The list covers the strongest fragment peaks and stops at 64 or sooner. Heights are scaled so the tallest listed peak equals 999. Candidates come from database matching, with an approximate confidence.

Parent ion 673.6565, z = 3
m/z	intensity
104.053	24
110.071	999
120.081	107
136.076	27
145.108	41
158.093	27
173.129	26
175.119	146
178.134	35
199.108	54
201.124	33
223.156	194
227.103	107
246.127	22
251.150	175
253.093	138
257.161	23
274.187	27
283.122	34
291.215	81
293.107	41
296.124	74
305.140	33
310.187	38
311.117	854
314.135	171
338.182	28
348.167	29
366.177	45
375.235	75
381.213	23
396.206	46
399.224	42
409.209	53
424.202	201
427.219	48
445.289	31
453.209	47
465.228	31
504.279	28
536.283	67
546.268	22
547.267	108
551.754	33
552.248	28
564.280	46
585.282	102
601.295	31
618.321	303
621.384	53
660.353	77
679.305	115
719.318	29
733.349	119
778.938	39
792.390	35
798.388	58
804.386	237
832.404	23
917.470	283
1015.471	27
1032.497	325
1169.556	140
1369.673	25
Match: (ac)-MHLPESLHDLADNETVR, very strong, 99%
PTMs: acetylation on the N-terminus
Explained intensity: 84%
Backbone bonds with an ion: 13 of 16
Protein: Synaptogyrin-4 (Syngr4, Q9Z1L2)
Neutral mass: 2017.948 Da
Order taken from the database: M1-H2, P4-E5, S6-L7
Peaks accounted for:
104.053	24	Imm-M
110.071	999	Imm-H
120.081	107	?
136.076	27	?
145.108	41	?
158.093	27	y(1)-NH3
173.129	26	int SL-CO
175.119	146	y(1)
178.134	35	?
199.108	54	int PE-CO
201.124	33	int SL
223.156	194	int HL-CO
227.103	107	int PE
246.127	22	?
251.150	175	int HL
253.093	138	int HD
257.161	23	y(2)-NH3
274.187	27	y(2)
283.122	34	a(2)
291.215	81	?
293.107	41	b(2)-H2O
296.124	74	int PES-H2O
305.140	33	?
310.187	38	?
311.117	854	b(2)
314.135	171	int PES
338.182	28	int SLH
348.167	29	?
366.177	45	int LHD
375.235	75	y(3)
381.213	23	?
396.206	46	a(3)
399.224	42	?
409.209	53	?
424.202	201	b(3)
427.219	48	int LPES
445.289	31	?
453.209	47	int SLHD
465.228	31	?
504.279	28	y(4)
536.283	67	?
546.268	22	?
547.267	108	?
551.754	33	b(9)++
552.248	28	?
564.280	46	int PESLH
585.282	102	y(10)++
601.295	31	y(5)-NH3
618.321	303	y(5)
621.384	53	?
660.353	77	?
679.305	115	int PESLHD
719.318	29	b(6)-H2O
733.349	119	y(6)
778.938	39	?
792.390	35	?
798.388	58	y(14)++
804.386	237	y(7)
832.404	23	b(7)-H2O
917.470	283	y(8)
1015.471	27	y(9)-NH3
1032.497	325	y(9)
1169.556	140	y(10)
1369.673	25	y(12)

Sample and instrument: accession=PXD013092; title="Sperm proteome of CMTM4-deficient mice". The sample analysed here came from Mus musculus. Conditions of this sample: material: sperm; itraq mix: Cmtm4 knockout and wild type. Cleavage enzyme: trypsin. Spectra from Q Exactive.